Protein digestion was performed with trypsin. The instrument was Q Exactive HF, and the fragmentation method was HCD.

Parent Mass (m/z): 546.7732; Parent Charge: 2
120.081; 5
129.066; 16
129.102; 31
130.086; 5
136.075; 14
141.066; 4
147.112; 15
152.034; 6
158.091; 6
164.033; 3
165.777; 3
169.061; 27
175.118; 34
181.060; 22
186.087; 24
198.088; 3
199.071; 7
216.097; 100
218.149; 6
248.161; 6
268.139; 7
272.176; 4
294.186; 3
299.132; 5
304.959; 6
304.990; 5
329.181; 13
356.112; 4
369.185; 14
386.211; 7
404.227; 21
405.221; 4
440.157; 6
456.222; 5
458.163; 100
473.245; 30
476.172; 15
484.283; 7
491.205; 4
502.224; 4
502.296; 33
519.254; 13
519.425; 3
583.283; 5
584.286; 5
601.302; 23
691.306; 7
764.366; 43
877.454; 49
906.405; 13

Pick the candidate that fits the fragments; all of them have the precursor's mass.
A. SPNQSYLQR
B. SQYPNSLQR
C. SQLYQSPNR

C, SQLYQSPNR. How many b and y ions match? 2 for A, 3 for B and 8 for C.

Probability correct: 99%
Assignments:
y1 175.118
y3 386.211
y4 473.245
y5 601.302
y6 764.366
y7 877.454
b2 216.097
b3 329.181
y1-NH3 158.091
y3-NH3 369.185
y4-NH3 456.222
b2-H2O 198.088
b2-NH3 199.071
internal SPN 299.132
imm(Y) 136.075